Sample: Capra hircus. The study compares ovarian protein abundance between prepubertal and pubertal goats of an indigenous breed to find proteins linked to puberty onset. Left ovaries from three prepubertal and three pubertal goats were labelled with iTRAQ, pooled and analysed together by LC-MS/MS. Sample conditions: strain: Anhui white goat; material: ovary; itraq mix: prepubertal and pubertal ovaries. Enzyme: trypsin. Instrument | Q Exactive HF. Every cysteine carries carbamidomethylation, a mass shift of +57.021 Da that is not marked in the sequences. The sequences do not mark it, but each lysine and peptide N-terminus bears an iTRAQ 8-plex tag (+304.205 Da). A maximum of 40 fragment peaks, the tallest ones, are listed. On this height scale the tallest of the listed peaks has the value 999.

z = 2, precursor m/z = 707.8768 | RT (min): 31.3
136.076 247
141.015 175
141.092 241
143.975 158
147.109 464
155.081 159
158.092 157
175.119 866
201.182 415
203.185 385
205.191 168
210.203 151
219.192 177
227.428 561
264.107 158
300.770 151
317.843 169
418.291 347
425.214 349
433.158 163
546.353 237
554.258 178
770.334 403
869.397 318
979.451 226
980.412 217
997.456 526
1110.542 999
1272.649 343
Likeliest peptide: IQVSEESYR
ID confidence: 99%
Molecular formula: C54[13C]7H99N16[15N]O21; Calculated monoisotopic mass: 1413.7407 Da; Error: -1.1 ppm; Intensity explained: 44%; Bonds covered: 6 of 8; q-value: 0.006; Precursor neutral mass: 1413.739 Da
Assigned peaks: Imm-Y at 136.076 | y(1)-NH3 at 158.092 | y(1) at 175.119 | b(1) at 418.291 | y(3) at 425.214 | internal SEES at 433.158 | b(2) at 546.353 | y(4) at 554.258 | y(6) at 770.334 | y(7) at 869.397 | y(8)-H2O at 979.451 | y(8) at 997.456